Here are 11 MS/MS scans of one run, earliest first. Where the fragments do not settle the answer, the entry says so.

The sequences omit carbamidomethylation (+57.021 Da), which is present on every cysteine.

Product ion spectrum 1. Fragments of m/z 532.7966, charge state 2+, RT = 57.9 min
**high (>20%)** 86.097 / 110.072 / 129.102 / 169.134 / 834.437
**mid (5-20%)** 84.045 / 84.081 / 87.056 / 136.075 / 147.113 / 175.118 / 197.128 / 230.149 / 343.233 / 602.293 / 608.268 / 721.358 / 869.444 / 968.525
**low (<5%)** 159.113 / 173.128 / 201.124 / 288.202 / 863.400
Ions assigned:
y1: 147.113
y5: 608.268
y6: 721.358
y7: 834.437
b2: 230.149
b3: 343.233
y1-H2O: 129.102
immonium E-H2O: 84.045
immonium K-NH3: 84.081
immonium L/I: 86.097
immonium N: 87.056
Candidates: {"TKLLSNMEK at M+1": "very strong"}

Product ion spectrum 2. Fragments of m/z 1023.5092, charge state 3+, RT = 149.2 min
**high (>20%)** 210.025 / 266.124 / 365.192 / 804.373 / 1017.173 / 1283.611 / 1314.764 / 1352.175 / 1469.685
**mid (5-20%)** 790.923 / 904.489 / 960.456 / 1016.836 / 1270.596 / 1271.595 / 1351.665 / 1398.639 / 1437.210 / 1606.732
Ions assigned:
y8: 904.489
y11: 1283.611
y12: 1398.639
y13: 1469.685
y14: 1606.732
y17(2+): 960.456
y24(2+): 1352.175
y26(2+): 1437.210
b3: 266.124
b4: 365.192
b8-NH3: 804.373
b15-H2O(2+): 790.923
parent-H2O(3+): 1017.173
Candidates: {"HGAVLEN[Deamidated]VVLDANKHADYTDVSLTQNSR at M+1": "weak", "HGAVLENVVLDANKHADYTDVSLTQNSR at M+2": "very weak", "HGAVLENVVLDAN[Deamidated]KHADYTDVSLTQNSR at M+1": "very weak", "HGAVLENVVINDAKHADYTDVSLTQNSR at M+2": "very weak"}

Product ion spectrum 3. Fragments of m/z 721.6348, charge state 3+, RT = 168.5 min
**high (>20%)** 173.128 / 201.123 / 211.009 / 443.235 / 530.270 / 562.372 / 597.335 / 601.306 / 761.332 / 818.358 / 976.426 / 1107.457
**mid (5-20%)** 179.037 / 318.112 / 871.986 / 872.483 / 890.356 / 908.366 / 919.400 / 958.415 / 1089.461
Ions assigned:
y4: 443.235
y5: 530.270
y6: 601.306
y7: 761.332
y8: 818.358
y9: 919.400
y10: 976.426
y11: 1107.457
b2: 201.123
b9: 908.366
y10-H2O: 958.415
y11-H2O: 1089.461
b9-H2O: 890.356
a2: 173.128
int MGE: 318.112
Candidates: {"TVMGEMGMAM[Oxidation]MGTGCASGPNR at M+1": "moderate", "TVMGEMGMAMM[Oxidation]GTGCASGPNR at M+1": "very weak"}
Same sequence; the site is what is uncertain.

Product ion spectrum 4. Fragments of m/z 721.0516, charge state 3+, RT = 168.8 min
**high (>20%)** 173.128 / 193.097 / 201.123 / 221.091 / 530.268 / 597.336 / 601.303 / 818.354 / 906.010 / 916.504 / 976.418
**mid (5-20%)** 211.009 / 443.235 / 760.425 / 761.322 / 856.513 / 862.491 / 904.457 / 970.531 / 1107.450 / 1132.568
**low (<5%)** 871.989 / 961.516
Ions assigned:
y8: 856.513
y16(2+): 862.491
y17(2+): 906.010
y18(2+): 970.531
b2: 221.091
y18-H2O(2+): 961.516
b8-H2O: 761.322
a2: 193.097
Candidates: {"GYESGAVDFLHKPLDTLAVK at M+1": "weak"}

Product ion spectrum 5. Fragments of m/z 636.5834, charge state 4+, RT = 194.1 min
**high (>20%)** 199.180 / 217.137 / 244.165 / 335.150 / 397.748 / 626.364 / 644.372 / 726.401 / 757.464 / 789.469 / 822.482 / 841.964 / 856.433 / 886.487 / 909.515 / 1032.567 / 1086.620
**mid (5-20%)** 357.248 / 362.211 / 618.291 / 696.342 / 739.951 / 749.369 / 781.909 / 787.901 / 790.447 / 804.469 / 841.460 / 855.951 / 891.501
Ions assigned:
y9: 1032.567
y13(2+): 726.401
y15(2+): 855.951
b6: 618.291
y14-NH3(2+): 781.909
a2: 217.137
Candidates: {"MISTANITMQFGSKPLFENVSVK at M+1": "weak"}

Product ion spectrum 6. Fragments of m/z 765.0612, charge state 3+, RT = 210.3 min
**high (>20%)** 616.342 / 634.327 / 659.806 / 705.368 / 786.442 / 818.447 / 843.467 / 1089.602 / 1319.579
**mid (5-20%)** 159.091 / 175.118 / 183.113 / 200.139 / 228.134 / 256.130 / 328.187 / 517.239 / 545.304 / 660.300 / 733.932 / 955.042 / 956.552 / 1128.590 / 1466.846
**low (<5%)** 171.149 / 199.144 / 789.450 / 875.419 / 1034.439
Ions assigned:
y1: 175.118
y4: 545.304
y5: 616.342
y7: 786.442
y8: 843.467
y9: 956.552
y11: 1128.590
b2: 228.134
b8-NH3: 1034.439
b8-H2O(2+): 517.239
b11-NH3: 1319.579
b11-H2O(2+): 659.806
b11-NH3(2+): 660.300
a2: 200.139
immonium W: 159.091
Candidates: {"QVLEWHEELGDIGGLAEQLR at M+1": "strong"}

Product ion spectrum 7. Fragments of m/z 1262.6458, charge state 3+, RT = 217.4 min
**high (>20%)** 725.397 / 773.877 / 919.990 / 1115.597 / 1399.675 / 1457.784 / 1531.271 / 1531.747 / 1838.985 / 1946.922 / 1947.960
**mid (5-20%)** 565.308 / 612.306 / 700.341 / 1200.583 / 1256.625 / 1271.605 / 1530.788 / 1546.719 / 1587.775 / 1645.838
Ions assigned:
y4: 565.308
y9: 1115.597
y13: 1457.784
y17: 1838.985
y17(2+): 919.990
y29(2+): 1530.788
b5: 612.306
b6: 725.397
b11: 1200.583
b12: 1271.605
b13: 1399.675
b13(2+): 700.341
b14(2+): 773.877
b15: 1645.838
b18: 1946.922
parent-NH3(3+): 1256.625
Candidates: {"VVFEHITTSDAAQFVTEAPANVGATITAQHLLYNR at M+1": "strong"}

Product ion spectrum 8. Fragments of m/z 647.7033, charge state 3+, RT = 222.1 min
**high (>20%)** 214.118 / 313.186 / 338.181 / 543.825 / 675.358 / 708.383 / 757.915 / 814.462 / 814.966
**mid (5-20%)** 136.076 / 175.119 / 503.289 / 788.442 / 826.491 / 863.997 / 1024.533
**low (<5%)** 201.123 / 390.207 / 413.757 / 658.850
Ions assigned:
y1: 175.119
y9(2+): 543.825
y11(2+): 658.850
y12(2+): 708.383
y13(2+): 757.915
y14(2+): 814.462
y15(2+): 863.997
b2: 214.118
b3: 313.186
y14(2+) isotope: 814.966
Candidates: {"VNVLVVDDAPFIRDLVR at M+1": "strong"}

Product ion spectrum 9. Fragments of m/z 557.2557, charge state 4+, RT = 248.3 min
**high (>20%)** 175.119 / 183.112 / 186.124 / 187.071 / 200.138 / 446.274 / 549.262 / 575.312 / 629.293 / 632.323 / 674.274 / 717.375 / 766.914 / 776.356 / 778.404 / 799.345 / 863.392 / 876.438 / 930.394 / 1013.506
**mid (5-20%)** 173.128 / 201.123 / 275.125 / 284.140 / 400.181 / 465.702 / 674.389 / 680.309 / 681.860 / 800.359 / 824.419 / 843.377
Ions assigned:
y5: 629.293
y6: 776.356
y7: 863.392
b2: 275.125
b6: 799.345
b6(2+): 400.181
b7: 930.394
b7(2+): 465.702
Candidates: {"HHTFFEMLGNFSFGDYFK at M+2": "strong"}

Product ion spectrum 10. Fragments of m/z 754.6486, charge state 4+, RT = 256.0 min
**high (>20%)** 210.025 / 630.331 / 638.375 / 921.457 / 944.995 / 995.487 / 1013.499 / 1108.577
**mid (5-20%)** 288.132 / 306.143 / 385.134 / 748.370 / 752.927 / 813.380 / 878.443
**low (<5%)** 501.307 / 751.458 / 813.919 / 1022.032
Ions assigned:
y5: 501.307
y6: 638.375
y7: 751.458
y15(2+): 752.927
y19(2+): 944.995
y19(3+): 630.331
b3: 306.143
b8: 813.380
b10: 1013.499
b3-H2O: 288.132
b10-H2O: 995.487
b11-H2O: 1108.577
int PGDN[Deamidated]: 385.134
Candidates: {"YAAAGHELLSLPGDN[Deamidated]GQVDLGALLHALAAR at M+1": "strong"}

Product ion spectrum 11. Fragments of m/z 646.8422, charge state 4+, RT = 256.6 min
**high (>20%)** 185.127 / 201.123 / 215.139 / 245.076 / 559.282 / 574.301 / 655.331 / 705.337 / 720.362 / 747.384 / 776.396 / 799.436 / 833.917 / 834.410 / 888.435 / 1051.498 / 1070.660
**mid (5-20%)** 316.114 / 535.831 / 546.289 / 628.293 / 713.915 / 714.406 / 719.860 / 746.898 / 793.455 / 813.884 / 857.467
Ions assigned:
y5: 546.289
y10: 1070.660
y10(2+): 535.831
y13(2+): 713.915
y16(2+): 857.467
b2: 185.127
b6: 628.293
y2-NH3: 201.123
Candidates: {"AIDEAQLEESAEQVVALIKAEQAK at M+1": "strong"}

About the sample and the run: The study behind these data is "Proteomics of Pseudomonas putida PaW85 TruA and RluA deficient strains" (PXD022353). The analysed material came from Pseudomonas putida KT2440. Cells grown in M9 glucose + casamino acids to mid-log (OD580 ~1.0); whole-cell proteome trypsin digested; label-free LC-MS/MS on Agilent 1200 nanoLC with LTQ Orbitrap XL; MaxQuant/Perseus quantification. Conditions of this sample: strain: PaW85 (KT2440 isogenic); material: whole cells; genotype: rluA deletion; medium: M9 glucose + casamino acids; time: mid-log phase. Digestion: trypsin. Note that the instrument was LTQ Orbitrap XL.